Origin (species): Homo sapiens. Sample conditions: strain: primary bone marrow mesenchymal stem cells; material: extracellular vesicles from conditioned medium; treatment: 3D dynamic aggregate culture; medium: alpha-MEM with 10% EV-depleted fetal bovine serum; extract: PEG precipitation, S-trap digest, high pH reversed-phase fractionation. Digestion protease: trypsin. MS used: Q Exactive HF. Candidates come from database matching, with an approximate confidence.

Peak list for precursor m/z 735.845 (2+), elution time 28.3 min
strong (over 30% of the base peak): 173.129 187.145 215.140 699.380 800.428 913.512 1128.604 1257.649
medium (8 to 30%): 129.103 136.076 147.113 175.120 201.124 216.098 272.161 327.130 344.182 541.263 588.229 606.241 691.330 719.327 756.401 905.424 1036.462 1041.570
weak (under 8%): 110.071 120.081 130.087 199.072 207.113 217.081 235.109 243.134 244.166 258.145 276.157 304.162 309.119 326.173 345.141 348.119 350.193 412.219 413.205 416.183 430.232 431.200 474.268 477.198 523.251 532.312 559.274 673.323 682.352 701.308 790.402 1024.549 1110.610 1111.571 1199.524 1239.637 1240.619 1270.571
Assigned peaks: y1-H2O+ (129.103); y1-NH3+ (130.087); Y immonium (136.076); y1+ (147.113); a2+ (173.129); b2+ (201.124); a3+ (244.166); b3+ (272.161); y5+ (532.312); y7+ (790.402); y8+ (905.424); y9+ (1036.462); y10+ (1199.524); y11+ (1270.571)
Sequence: SIAYMDEETGNLK (95%)
Mods: none | Calculated monoisotopic mass: 1469.6708 Da | Intensity explained: 19% | Backbone bonds with an ion: 7 of 12 | Organism: Homo sapiens | Measured neutral mass: 1469.675 Da | Residues the ladder does not order: S1-I2, T9-L12